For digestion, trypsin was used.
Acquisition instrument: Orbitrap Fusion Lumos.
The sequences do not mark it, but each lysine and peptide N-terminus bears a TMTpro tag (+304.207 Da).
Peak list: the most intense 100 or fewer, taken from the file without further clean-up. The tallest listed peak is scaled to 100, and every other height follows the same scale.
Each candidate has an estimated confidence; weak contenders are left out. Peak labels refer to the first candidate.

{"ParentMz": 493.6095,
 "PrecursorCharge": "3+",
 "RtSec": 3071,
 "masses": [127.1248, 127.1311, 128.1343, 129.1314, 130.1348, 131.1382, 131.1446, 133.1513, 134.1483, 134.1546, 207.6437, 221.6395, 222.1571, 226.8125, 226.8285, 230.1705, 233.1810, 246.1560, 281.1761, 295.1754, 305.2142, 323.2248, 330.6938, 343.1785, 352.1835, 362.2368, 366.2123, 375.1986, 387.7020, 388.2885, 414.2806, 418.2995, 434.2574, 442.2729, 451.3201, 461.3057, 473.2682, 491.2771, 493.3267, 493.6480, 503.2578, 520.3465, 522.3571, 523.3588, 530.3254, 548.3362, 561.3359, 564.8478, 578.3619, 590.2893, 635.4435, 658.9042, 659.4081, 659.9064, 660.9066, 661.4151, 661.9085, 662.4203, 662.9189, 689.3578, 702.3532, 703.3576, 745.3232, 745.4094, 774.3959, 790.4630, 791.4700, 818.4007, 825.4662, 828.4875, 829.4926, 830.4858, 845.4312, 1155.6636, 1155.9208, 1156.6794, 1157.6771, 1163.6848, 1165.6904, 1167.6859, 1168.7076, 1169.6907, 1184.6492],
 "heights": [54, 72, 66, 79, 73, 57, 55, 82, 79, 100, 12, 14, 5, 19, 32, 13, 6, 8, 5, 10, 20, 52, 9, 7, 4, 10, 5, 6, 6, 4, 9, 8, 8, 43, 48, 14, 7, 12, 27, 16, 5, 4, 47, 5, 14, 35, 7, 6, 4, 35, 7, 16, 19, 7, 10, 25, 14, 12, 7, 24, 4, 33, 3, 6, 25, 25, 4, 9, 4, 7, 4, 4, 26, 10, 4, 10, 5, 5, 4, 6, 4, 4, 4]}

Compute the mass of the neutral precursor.
1477.807 Da, from (m/z − 1.00728) × 3.

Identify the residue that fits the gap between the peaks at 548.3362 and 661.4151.
Observed difference: 113.0789. Matching residue: leucine or isoleucine (L/I). Residue mass: 113.0841.

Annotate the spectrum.
y2 = 246.1560 | y3 = 375.1986 | y4 = 503.2578 | y5 = 590.2893 | y6 = 689.3578 | y7 = 818.4007 | b1 = 362.2368 | b2 = 461.3057 | b3 = 548.3362 | b4 = 661.4151 | b5 = 790.4630 | b3-H2O = 530.3254 | a3 = 520.3465 | intact tag = 305.2142 | reporter = 127.1248 | reporter = 127.1311 | reporter = 128.1343 | reporter = 129.1314 | reporter = 130.1348 | reporter = 131.1382 | reporter = 131.1446 | reporter = 133.1513 | reporter = 134.1483 | reporter = 134.1546 | b4+i = 662.4203 | b5+i = 791.4700

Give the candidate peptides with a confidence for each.
GVSLEVSQEAR (confident)

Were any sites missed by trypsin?
No, none.